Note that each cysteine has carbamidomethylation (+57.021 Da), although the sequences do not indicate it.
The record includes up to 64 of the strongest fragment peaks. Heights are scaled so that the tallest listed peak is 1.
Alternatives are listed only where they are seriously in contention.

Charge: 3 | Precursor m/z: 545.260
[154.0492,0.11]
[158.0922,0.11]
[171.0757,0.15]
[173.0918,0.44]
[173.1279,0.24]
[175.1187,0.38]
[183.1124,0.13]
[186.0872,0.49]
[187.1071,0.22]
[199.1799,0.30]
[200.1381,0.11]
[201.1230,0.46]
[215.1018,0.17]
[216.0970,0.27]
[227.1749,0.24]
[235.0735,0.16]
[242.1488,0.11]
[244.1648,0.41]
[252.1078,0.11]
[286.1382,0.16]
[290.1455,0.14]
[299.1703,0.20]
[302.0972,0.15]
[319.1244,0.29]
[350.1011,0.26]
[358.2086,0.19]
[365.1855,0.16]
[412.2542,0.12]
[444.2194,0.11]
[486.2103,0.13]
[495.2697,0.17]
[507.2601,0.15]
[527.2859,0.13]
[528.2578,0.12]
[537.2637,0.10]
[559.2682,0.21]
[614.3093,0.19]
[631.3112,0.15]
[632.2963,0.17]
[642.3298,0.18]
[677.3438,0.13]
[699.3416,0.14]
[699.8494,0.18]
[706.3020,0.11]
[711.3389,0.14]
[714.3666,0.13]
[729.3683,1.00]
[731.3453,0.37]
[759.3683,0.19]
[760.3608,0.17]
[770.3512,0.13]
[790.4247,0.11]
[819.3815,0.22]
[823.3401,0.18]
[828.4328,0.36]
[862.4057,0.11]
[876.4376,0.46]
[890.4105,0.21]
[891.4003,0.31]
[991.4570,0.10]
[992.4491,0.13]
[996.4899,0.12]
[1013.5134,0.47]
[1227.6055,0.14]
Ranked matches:
  TASM(+15.99)DVGQVSFHNPK: 0.99
Theoretical neutral mass: 1632.7566 Da; Share of listed intensity explained: 38%; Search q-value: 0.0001; Precursor neutral mass: 1632.758 Da; Residues the ladder does not order: T1-A2, S3-M4, D5-V6, G7-Q8, P14-K15
Identified fragments: y2 (244.16); y3 (358.21); y4 (495.27); y5 (642.33); y6 (729.37); y6++ (365.19); y7 (828.43); y9 (1013.51); y9++ (507.26); y11 (1227.61); y11++ (614.31); y13++ (731.35); b2 (173.09); b10 (992.45); y9-NH3 (996.49); y13-CH4SO++ (699.34); int. SM(+15.99)D (350.10); int. SFHN (486.21); y13-CH4SO++ iso1 (699.85)

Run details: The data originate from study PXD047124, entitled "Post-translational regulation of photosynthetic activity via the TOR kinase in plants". organism=Nicotiana benthamiana. Sample details: material: leaf; treatment: biotin labelling; extract: streptavidin enrichment of biotinylated proteins. enzyme=trypsin. Run on Q Exactive, fragmented with HCD.